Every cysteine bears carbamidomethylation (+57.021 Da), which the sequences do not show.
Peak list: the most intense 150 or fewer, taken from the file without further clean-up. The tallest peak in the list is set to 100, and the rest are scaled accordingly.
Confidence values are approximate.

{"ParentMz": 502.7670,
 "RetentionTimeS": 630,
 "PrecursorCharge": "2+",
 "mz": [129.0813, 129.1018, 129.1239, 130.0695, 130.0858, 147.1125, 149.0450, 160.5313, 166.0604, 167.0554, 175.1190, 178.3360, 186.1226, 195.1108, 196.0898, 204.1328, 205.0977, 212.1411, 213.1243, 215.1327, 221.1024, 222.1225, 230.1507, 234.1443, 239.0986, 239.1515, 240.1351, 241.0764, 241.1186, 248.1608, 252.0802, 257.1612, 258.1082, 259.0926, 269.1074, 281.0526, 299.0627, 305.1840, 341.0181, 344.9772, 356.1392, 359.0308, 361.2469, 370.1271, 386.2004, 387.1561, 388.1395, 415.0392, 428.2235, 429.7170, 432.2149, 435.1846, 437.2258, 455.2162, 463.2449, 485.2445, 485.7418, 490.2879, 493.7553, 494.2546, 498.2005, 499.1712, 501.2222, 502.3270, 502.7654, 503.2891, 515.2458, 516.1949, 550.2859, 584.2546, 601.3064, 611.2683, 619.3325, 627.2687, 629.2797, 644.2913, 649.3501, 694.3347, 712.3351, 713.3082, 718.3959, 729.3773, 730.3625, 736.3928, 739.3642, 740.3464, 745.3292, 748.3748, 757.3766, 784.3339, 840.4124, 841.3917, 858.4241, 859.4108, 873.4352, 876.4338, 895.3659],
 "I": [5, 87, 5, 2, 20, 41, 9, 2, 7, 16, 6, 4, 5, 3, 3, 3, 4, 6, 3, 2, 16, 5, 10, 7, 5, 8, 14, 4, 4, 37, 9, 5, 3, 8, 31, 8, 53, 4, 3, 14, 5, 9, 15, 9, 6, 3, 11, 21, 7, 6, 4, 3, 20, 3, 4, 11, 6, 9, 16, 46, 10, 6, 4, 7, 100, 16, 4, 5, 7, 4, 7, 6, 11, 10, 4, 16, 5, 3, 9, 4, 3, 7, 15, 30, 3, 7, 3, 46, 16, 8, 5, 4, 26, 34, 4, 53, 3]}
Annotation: y1 at 147.1125, y2 at 248.1608, y3 at 361.2469, y4 at 490.2879, y5 at 619.3325, y6 at 748.3748, y7 at 876.4338, b2 at 257.1612, b3 at 386.2004, b4 at 515.2458, b5 at 644.2913, b6 at 757.3766, b7 at 858.4241, b7^2+ at 429.7170, y1-H2O at 129.1018, y1-NH3 at 130.0858, y2-H2O at 230.1507, y6-H2O at 730.3625, y7-NH3 at 859.4108, b2-H2O at 239.1515, b2-NH3 at 240.1351, b5-NH3 at 627.2687, b6-H2O at 739.3642, b6-NH3 at 740.3464, b7-H2O at 840.4124, b7-NH3 at 841.3917, a6 at 729.3773, parent-NH3^2+ at 494.2546, parent^2+ at 502.7654, int(QE) at 258.1082, int(EE) at 259.0926, int(EEE-H2O) at 370.1271, int(EEE) at 388.1395, int(EEEL) at 501.2222, int(QEEE) at 516.1949
Call: KQEEELTK
Probability correct: 0.99
Chemical formula: C42H73N11O17 | Calculated monoisotopic mass: 1003.5186 Da | Error: +0.9 ppm | Share of listed intensity explained: 58% | Bond coverage: 7 of 7 | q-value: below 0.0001 | Source protein: UBX domain-containing protein 4 (Ubxn4, Q8VCH8)

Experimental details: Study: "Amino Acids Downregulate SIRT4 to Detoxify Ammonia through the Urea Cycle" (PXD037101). Derived from Mus musculus. Sample conditions: material: liver; extract: carbamyl-lysine peptide immunoenrichment. Peptides were produced with trypsin as the protease. Spectra were acquired by HCD fragmentation; the instrument was Orbitrap Fusion Lumos.